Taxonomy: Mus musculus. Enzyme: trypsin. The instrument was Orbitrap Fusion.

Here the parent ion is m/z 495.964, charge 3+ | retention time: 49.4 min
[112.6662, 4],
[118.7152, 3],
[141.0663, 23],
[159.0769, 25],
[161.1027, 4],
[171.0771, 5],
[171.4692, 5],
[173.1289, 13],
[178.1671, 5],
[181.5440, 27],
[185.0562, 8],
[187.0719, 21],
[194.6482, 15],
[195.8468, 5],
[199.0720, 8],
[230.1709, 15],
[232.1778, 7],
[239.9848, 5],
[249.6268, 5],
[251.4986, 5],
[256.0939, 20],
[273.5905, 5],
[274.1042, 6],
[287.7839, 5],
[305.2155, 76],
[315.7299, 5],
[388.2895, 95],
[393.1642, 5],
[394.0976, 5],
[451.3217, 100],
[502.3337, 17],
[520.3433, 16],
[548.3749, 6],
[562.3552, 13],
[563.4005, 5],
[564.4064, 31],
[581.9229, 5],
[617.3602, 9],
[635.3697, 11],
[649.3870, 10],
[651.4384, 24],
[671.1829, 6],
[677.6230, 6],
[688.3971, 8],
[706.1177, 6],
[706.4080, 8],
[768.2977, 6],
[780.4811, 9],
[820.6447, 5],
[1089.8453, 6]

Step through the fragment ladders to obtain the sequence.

Charge 3+ and m/z 495.964 put the neutral mass of the precursor at 1484.870 Da.

Beginning at water plus a proton (19.018), read the y ions from the C-terminus:
y1 451.3217: +432.3039 = K(+304.21)
y2 564.4064: +113.0847 = L/I
y3 651.4384: +87.0320 = S
y4 780.4811: +129.0427 = E
Subtract the last y ion from the whole peptide (MH+): 705.40 = a stretch of undetermined residues

Take a proton (1.007) as the start and read the b series from the N-terminus:
b(n) 187.0719: +186.0646 = perhaps W, or A + D, or E + G (order unknown)
b(n) 274.1042: +87.0323 = S
b(n) 706.4080: +432.3038 = K(+304.21)

What the steps support is [186.0646 Da]SK(+304.21)ESLK(+304.21); they leave the rest open. Any L could be I.

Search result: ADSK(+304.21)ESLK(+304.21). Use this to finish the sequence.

AD weighs 186.064, for the gap of 186.0646.
Whole peptide: calculated 1484.870 Da, measured 1484.870.

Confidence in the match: very strong, 99%
Matched peaks: 451.3217 (y1); 564.4064 (y2); 651.4384 (y3); 780.4811 (y4); 187.0719 (b2); 274.1042 (b3); 706.4080 (b4); 256.0939 (b3-18); 688.3971 (b4-18); 159.0769 (a2); 617.3602 (DSK(+304.21)-18 internal); 635.3697 (DSK(+304.21) internal); 649.3870 (SK(+304.21)E internal); 305.2155 (tag ion)